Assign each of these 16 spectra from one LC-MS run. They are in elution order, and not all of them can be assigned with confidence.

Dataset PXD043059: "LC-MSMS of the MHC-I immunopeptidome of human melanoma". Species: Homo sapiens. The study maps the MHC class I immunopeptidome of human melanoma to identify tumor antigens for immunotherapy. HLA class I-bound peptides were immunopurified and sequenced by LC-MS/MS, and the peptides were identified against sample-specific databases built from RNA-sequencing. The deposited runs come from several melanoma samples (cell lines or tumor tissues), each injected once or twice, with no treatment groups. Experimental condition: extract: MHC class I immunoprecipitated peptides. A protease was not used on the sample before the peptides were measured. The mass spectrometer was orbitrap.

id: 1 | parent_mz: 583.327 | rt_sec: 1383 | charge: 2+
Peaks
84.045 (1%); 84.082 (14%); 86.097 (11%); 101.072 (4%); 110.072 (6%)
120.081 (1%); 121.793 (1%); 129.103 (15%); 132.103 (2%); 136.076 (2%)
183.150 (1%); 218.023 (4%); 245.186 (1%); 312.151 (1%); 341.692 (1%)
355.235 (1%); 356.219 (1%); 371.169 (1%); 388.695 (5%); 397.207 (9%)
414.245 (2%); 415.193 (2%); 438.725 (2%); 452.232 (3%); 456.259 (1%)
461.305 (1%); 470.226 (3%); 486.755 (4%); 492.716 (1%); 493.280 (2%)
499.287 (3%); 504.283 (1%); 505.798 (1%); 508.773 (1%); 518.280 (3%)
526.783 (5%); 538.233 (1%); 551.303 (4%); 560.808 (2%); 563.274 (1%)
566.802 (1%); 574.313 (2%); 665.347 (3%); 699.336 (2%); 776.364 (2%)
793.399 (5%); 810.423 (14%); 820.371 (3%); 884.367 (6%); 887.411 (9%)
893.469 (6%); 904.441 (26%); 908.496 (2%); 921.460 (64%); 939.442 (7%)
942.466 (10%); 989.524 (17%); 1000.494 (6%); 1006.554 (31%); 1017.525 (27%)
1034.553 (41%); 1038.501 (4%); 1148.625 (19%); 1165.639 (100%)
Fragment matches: y1 132.103; y2 245.186; y7 908.496; b3 414.245; b4 551.303; b5 665.347; b6 793.399; b6^2 397.207; b7 921.460; b8 1034.553; y3-H2O 355.235; y3-NH3 356.219; b6-NH3 776.364; b6-NH3^2 388.695; b7-NH3 904.441; b7-H2O^2 452.232; b8-NH3 1017.525; b8-H2O^2 508.773; a7 893.469; a8 1006.554; parent-H2O^2 574.313; parent 1165.639; int. NQQ 371.169; imm. E-H2O 84.045; imm. K-NH3 84.082; imm. L/I 86.097; imm. Q 101.072; imm. H 110.072
ID: KERHNQQLI
Estimated confidence: 0.99
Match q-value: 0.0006

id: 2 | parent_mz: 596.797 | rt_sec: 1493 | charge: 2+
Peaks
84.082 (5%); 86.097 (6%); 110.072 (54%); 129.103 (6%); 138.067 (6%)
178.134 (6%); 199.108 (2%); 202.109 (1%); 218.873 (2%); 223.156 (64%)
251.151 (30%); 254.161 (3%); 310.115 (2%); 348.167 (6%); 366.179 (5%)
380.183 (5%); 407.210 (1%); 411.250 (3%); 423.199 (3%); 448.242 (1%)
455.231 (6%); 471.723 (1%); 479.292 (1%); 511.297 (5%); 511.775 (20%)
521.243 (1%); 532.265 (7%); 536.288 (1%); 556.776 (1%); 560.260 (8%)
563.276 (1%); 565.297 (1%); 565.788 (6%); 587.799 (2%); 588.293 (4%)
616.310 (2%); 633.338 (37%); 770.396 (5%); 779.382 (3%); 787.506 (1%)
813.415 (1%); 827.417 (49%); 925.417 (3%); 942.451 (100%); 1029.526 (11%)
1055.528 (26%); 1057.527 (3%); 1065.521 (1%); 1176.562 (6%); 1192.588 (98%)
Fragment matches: y3 380.183; y4 536.288; y5 633.338; y6 770.396; y7 827.417; y8 942.451; y8^2 471.723; y9 1055.528; b2 251.151; b3 366.179; b4 423.199; b5 560.260; b7 813.415; b7^2 407.210; y5-NH3 616.310; y8-NH3 925.417; b3-H2O 348.167; a2 223.156; a5 532.265; parent-H2O^2 587.799; parent 1192.588; int. PT 199.108; int. PR 254.161; int. DGH 310.115; int. GHPR 448.242; imm. L/I 86.097; imm. H 110.072
ID: HIDGHPRPTY
Estimated confidence: 0.99
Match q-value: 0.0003

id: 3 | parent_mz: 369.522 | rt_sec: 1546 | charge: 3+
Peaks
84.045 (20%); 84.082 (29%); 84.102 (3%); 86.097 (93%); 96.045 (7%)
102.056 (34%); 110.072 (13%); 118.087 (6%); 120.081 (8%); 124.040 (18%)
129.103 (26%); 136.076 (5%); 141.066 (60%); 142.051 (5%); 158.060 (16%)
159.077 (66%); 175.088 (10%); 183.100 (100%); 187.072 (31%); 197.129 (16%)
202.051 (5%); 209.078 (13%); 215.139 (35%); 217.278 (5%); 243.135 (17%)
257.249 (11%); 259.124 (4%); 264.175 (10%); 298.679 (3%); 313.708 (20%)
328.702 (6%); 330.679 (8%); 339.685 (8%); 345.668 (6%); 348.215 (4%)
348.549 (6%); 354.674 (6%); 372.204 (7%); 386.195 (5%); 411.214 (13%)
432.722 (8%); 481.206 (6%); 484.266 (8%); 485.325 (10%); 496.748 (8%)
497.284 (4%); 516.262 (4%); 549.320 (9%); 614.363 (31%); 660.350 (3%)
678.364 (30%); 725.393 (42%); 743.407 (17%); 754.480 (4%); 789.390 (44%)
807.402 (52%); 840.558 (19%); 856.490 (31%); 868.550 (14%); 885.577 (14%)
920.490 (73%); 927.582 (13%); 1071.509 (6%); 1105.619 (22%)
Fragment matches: y1 118.087; y4 549.320; y5 678.364; y5^2 339.685; y6 807.402; y7 920.490; b2 187.072; y4-CH4SO 485.325; y5-CH4SO 614.363; y5-H2O 660.350; y5-H2O^2 330.679; y6-CH4SO 743.407; y6-H2O 789.390; y7-CH4SO 856.490; y8-H2O^2 516.262; a2 159.077; imm. E-H2O 84.045; imm. K-NH3 84.082; imm. L/I 86.097; imm. E 102.056
ID: GELEEM(+15.99)RKV
Estimated confidence: 0.99
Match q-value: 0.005

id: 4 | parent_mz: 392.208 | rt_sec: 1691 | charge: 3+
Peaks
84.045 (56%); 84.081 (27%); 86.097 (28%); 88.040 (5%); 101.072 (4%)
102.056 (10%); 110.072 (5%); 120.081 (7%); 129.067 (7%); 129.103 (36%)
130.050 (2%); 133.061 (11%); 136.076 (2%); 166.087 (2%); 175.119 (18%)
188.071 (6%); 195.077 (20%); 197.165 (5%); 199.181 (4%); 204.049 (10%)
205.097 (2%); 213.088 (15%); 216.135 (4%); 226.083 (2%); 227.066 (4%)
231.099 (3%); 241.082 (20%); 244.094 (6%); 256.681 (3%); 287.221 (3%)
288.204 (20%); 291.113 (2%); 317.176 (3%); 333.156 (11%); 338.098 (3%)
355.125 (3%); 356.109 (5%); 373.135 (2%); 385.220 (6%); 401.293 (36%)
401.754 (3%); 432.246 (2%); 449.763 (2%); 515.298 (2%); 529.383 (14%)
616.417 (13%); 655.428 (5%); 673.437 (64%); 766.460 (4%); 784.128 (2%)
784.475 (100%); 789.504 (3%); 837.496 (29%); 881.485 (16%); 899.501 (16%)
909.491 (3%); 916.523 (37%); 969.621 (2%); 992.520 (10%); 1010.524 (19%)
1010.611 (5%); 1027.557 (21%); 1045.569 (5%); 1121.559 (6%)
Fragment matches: y1 175.119; y2 288.204; y3 401.293; y4 529.383; y5 616.417; y6 673.437; y8 916.523; y9 1045.569; y4-NH3^2 256.681; y6-H2O 655.428; y7-NH3 784.475; y8-NH3 899.501; y8-H2O^2 449.763; y9-H2O 1027.557; b2-H2O 241.082; b3-H2O 356.109; a1 102.056; a2 231.099; int. SK 216.135; int. DQ 244.094; int. EDQ-H2O 355.125; int. EDQ 373.135; imm. E-H2O 84.045; imm. K-NH3 84.081; imm. L/I 86.097; imm. D 88.040; imm. Q 101.072
ID: EEDQGSKLIR
Estimated confidence: 0.99
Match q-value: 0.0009

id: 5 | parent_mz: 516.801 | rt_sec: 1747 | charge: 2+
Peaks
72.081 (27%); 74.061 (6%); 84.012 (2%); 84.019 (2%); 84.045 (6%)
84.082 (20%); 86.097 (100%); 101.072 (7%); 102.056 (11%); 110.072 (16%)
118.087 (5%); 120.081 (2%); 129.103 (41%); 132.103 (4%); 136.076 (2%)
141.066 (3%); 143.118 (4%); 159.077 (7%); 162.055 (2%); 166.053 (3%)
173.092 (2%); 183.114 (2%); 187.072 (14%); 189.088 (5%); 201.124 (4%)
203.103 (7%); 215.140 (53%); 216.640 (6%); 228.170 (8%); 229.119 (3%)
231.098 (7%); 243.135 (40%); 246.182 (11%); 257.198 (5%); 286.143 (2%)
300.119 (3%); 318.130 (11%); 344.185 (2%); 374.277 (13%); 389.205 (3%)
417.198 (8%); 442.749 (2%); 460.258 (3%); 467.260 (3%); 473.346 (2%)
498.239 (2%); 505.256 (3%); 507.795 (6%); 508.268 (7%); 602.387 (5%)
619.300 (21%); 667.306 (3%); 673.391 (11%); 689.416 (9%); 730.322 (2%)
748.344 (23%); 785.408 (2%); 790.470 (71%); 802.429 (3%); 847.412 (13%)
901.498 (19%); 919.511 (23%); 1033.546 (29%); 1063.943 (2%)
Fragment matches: y1 118.087; y2 246.182; y3 374.277; y4 473.346; y5 602.387; y6 689.416; y7 790.470; y8 919.511; y8^2 460.258; b2 243.135; b3 344.185; y2-H2O 228.170; y8-H2O 901.498; a2 215.140; parent-H2O^2 507.795; int. TS 189.088; int. EV-CO 201.124; int. ET-CO 203.103; int. EV 229.119; int. ET 231.098; int. KK 257.198; int. ETS-H2O 300.119; int. ETS 318.130; int. TSEV 417.198; imm. V 72.081; imm. T 74.061; imm. E-H2O 84.045; imm. K-NH3 84.082; imm. L/I 86.097; imm. E 102.056
ID: IETSEVKKV
Estimated confidence: 0.99
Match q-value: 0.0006

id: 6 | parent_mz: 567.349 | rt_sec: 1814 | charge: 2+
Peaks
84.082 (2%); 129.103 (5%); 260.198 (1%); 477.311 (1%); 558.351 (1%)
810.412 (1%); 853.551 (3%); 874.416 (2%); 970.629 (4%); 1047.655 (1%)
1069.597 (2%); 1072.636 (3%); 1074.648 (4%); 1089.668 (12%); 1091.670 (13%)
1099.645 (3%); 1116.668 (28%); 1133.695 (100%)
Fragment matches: b7 853.551; parent-H2O^2 558.351; parent 1133.695
ID: RITAVRRVY
Estimated confidence: 0.60

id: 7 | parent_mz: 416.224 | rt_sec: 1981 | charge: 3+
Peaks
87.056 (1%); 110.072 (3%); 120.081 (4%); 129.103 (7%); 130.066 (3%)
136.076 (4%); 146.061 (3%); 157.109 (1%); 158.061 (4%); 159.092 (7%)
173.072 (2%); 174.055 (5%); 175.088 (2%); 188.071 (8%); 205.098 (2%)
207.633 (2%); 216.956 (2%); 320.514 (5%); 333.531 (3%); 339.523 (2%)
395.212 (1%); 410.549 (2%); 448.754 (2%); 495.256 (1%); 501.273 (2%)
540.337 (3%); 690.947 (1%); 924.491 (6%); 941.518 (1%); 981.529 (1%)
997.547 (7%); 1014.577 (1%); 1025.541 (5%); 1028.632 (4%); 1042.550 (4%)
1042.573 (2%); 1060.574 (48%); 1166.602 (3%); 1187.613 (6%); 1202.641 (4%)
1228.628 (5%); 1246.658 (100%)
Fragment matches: y1 205.098; y7^2 495.256; b3^2 207.633; b7 941.518; b8 1042.573; b7-NH3 924.491; b8-NH3 1025.541; a8 1014.577; parent-NH3^3 410.549; parent 1246.658; imm. N 87.056; imm. W 159.092
ID: RTRWARNTW
Estimated confidence: 0.90
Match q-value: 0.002

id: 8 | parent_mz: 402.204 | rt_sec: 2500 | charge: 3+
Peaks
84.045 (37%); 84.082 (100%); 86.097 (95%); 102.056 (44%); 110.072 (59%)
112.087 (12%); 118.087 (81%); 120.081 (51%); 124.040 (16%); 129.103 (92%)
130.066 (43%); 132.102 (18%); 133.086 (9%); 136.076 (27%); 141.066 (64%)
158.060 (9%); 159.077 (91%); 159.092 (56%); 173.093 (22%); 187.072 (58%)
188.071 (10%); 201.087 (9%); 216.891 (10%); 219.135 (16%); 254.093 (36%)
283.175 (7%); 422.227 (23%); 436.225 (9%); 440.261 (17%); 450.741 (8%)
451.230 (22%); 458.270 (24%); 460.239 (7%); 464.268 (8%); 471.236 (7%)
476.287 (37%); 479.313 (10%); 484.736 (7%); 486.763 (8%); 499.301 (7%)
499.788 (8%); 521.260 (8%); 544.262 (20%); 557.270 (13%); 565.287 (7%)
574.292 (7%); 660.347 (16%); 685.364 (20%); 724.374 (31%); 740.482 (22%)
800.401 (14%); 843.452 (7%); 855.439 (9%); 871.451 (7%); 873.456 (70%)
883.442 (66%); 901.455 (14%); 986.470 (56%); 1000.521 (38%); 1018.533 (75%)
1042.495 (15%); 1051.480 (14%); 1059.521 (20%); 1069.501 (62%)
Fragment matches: y1 118.087; y2 219.135; y7^2 460.239; y8 1018.533; y9^2 574.292; b2 187.072; b5 557.270; b6 685.364; b7 871.451; b7^2 436.225; b8 986.470; b9^2 544.262; y7-H2O 901.455; y7-H2O^2 451.230; y8-H2O 1000.521; y9-H2O^2 565.287; b8-H2O^2 484.736; b9-H2O 1069.501; a2 159.077; a7 843.452; int. VRDK 499.301; imm. E-H2O 84.045; imm. K-NH3 84.082; imm. E 102.056; imm. R-NH3 112.087; imm. W 159.092
ID: GEVRDKWDTV
Estimated confidence: 0.99
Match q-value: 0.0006

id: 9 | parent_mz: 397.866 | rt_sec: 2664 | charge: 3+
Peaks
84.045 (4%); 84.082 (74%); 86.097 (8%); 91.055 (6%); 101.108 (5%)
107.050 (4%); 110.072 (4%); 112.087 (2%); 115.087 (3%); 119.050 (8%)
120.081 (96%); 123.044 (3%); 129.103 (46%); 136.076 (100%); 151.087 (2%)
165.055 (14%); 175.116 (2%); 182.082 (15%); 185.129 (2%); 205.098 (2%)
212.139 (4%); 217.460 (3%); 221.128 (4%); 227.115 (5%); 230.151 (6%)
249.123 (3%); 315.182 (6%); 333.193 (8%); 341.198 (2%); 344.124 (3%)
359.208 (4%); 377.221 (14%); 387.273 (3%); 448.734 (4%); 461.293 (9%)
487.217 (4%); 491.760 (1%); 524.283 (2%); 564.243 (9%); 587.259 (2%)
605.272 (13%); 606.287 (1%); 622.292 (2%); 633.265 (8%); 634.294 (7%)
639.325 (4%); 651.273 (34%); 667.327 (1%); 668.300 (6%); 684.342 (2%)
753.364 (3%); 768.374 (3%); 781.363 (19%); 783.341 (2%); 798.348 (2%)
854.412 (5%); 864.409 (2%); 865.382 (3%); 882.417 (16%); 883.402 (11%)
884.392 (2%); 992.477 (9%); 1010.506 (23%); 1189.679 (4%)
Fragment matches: y1 182.082; y5 668.300; b2 230.151; b3 377.221; b4 524.283; b7^2 448.734; b8 1010.506; y4-NH3 564.243; y5-NH3 651.273; y6-NH3 798.348; b2-H2O 212.139; b3-H2O 359.208; a1 101.108; int. TF-CO 221.128; int. TF 249.123; imm. E-H2O 84.045; imm. K-NH3 84.082; imm. R-NH3 112.087; imm. F 120.081; imm. Y 136.076
ID: KTFFSRENY
Estimated confidence: 0.99
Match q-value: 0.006

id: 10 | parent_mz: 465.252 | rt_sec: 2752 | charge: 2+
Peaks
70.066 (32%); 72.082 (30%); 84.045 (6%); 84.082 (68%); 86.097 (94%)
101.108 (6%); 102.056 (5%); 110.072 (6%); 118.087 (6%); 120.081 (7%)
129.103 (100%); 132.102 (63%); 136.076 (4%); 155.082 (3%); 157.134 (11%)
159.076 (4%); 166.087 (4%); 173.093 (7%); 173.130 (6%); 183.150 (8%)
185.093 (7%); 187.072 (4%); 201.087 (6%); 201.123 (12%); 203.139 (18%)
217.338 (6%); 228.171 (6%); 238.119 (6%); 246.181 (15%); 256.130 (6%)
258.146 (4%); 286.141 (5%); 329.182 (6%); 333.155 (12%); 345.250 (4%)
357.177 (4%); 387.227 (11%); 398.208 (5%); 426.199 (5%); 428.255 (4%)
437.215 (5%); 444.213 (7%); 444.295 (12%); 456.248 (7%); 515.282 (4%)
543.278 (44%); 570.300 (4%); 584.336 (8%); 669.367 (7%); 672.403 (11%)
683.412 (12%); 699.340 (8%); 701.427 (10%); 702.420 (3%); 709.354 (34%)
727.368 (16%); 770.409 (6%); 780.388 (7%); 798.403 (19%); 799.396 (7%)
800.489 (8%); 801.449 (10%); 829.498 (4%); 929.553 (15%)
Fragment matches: y1 132.102; y2 203.139; y4 387.227; b2 258.146; b3 329.182; b4 444.213; b5 543.278; b7 727.368; b8 798.403; b4-H2O 426.199; b7-H2O 709.354; b8-H2O 780.388; a1 101.108; a5 515.282; a8 770.409; parent-H2O^2 456.248; int. SA 159.076; int. EA-CO 173.093; int. PS 185.093; int. AD 187.072; int. EA 201.087; int. PSA-H2O 238.119; int. PSA 256.130; int. ADV 286.141; imm. P 70.066; imm. V 72.082; imm. E-H2O 84.045; imm. K-NH3 84.082; imm. L/I 86.097; imm. E 102.056
ID: KEADVPSAI
Estimated confidence: 0.99
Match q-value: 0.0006

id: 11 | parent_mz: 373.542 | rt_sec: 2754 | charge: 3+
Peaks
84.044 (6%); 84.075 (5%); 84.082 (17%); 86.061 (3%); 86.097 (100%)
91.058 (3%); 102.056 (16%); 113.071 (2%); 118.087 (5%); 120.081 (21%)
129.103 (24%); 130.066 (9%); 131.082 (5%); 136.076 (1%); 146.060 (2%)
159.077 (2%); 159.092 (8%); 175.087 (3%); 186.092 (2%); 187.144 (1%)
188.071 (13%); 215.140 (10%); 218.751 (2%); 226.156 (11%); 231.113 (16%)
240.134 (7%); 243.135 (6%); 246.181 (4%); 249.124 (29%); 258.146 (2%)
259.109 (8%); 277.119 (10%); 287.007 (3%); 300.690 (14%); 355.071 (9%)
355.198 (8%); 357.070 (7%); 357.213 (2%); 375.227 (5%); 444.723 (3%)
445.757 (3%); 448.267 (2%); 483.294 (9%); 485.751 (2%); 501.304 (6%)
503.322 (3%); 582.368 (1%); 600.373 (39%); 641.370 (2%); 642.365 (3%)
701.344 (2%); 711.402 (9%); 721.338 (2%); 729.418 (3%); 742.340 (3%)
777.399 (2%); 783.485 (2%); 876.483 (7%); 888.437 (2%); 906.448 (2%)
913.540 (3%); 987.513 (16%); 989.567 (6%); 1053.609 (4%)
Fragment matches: y1 118.087; y2 246.181; y3 375.227; y4 503.322; y5 600.373; y5^2 300.690; y6 729.418; y7 876.483; b2 243.135; y3-H2O 357.213; y5-H2O 582.368; y6-H2O 711.402; y8-H2O 987.513; a2 215.140; int. PK 226.156; int. KE-H2O 240.134; int. EF-CO 249.124; int. KE 258.146; int. EF-H2O 259.109; int. EF 277.119; int. EPK 355.198; int. PKEK 483.294; imm. E-H2O 84.044; imm. K-NH3 84.082; imm. L/I 86.097; imm. E 102.056; imm. F 120.081
ID: IEFEPKEKV
Estimated confidence: 0.99
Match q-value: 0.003

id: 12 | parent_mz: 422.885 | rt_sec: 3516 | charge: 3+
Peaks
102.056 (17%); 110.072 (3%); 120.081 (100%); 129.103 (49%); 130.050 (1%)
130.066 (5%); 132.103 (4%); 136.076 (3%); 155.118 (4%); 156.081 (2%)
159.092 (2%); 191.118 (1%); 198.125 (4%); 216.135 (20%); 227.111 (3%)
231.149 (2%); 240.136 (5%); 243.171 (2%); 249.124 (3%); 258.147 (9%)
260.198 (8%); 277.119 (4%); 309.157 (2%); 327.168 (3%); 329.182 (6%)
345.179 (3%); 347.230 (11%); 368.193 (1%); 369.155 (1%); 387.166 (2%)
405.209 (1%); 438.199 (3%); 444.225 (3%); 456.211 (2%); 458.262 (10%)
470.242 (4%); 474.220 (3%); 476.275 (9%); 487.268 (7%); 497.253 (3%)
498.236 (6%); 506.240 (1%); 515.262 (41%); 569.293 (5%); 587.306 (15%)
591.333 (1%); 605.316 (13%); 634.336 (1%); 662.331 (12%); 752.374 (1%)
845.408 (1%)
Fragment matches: y1 132.103; y2 260.198; y3 347.230; y4 476.275; y5 605.316; b2 258.147; b3 444.225; b4 515.262; b5 662.331; y2-NH3 243.171; y4-H2O 458.262; y5-H2O 587.306; b2-H2O 240.136; b4-H2O 497.253; b4-NH3 498.236; a4 487.268; a5 634.336; int. SK-H2O 198.125; int. SK 216.135; int. FE-CO 249.124; int. FE 277.119; int. ESK-H2O 327.168; int. ESK 345.179; int. EWA-H2O 369.155; int. EWA 387.166; int. EESK 474.220; imm. E 102.056; imm. F 120.081; imm. W 159.092
ID: KEWAFEESKI
Estimated confidence: 0.99
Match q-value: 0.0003

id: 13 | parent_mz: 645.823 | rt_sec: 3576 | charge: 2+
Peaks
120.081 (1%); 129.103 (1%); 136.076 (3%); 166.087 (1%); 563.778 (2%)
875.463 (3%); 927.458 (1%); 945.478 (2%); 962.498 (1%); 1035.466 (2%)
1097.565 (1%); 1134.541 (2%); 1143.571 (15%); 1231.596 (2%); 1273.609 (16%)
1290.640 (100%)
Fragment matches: y1 166.087; y7 1035.466; y8 1134.541; b6 875.463; b7 962.498; b7-NH3 945.478; parent 1290.640; imm. F 120.081; imm. Y 136.076
ID: RVYWNRSYF
Estimated confidence: 0.90
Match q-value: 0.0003

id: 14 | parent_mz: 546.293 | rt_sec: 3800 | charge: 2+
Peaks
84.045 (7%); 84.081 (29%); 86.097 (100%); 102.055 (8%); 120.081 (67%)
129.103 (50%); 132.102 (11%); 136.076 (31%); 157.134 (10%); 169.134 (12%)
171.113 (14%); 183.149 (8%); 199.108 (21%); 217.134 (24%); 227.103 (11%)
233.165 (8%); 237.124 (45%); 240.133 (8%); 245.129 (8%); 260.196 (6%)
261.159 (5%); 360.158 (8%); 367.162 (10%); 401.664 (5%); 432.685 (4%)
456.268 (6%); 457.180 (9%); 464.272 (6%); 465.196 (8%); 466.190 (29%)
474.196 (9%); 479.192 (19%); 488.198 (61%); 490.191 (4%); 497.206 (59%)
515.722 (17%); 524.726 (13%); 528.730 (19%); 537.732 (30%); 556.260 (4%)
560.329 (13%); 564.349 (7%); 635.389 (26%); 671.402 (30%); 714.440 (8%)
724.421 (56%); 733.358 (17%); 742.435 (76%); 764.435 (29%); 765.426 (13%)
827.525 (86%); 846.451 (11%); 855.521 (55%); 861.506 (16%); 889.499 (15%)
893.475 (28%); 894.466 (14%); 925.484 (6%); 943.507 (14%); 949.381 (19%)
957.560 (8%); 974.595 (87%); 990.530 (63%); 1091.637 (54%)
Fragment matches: y1 132.102; y4 564.349; y5 635.389; y6 764.435; y7 893.475; y8 990.530; b2 199.108; a2 171.113; imm. E-H2O 84.045; imm. L/I 86.097; imm. E 102.055; imm. Y 136.076
ID: TPEEAYRIL
Estimated confidence: 0.95
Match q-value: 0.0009

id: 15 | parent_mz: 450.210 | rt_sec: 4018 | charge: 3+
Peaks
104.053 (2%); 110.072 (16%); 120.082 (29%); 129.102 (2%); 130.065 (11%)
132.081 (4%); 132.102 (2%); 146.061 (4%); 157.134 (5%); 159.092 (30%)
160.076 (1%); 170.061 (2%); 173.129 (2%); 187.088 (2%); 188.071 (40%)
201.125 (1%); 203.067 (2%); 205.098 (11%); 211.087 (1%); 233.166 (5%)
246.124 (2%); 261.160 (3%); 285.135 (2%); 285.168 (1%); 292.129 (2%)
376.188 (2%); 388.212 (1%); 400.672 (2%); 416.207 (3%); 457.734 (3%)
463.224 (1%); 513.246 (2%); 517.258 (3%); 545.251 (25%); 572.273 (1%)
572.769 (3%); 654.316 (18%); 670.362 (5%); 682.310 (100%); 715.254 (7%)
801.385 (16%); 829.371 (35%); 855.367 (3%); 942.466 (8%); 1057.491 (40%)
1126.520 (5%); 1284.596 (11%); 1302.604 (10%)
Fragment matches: y1 205.098; y2 292.129; b2 285.168; b3 416.207; b4 545.251; b5 682.310; b6 829.371; b7 942.466; b8 1057.491; b9^2 572.769; y1-H2O 187.088; b7-NH3^2 463.224; b9-H2O 1126.520; a3 388.212; a4 517.258; a5 654.316; a6 801.385; int. DS 203.067; int. FL-CO 233.166; int. FL 261.160; int. HF 285.135; int. FLD 376.188; int. HFLD 513.246; imm. M 104.053; imm. H 110.072; imm. F 120.082; imm. W 159.092
ID: RQMEHFLDSW
Estimated confidence: 0.99
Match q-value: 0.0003

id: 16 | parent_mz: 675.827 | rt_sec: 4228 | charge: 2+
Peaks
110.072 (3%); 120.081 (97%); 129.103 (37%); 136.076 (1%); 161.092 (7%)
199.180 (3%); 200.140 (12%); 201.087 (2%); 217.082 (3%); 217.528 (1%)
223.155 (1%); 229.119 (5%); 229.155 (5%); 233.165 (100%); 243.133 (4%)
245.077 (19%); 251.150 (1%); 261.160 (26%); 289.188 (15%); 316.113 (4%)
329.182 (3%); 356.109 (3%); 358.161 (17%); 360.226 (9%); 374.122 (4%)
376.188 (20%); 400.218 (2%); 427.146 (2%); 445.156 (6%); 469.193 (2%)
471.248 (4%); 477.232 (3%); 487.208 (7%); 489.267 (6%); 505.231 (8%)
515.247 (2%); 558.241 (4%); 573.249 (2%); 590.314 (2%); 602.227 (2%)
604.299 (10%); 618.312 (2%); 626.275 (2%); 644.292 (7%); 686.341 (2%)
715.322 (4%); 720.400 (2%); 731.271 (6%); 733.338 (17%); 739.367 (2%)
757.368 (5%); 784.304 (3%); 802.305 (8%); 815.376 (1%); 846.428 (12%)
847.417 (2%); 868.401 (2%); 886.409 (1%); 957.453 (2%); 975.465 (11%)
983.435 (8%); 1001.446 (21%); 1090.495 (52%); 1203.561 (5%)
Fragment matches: y2 161.092; y3 289.188; y4 360.226; y5 489.267; y6 604.299; y7 733.338; y8 846.428; y9 975.465; y10 1090.495; y11 1203.561; b2 261.160; b3 376.188; b4 505.231; b5 618.312; y7-H2O 715.322; y9-H2O 957.453; a2 233.165; a4 477.232; int. AK 200.140; int. EA 201.087; int. DE-CO 217.082; int. LD 229.119; int. EL 243.133; int. DE 245.077; int. DEA 316.113; int. EAK 329.182; int. EDE-H2O 356.109; int. LDE 358.161; int. EDE 374.122; int. EAKA 400.218; int. EDEA 445.156; int. LDEL 471.248; int. DELE 487.208; imm. F 120.081
ID: FLDELEDEAKAA
Estimated confidence: 0.99
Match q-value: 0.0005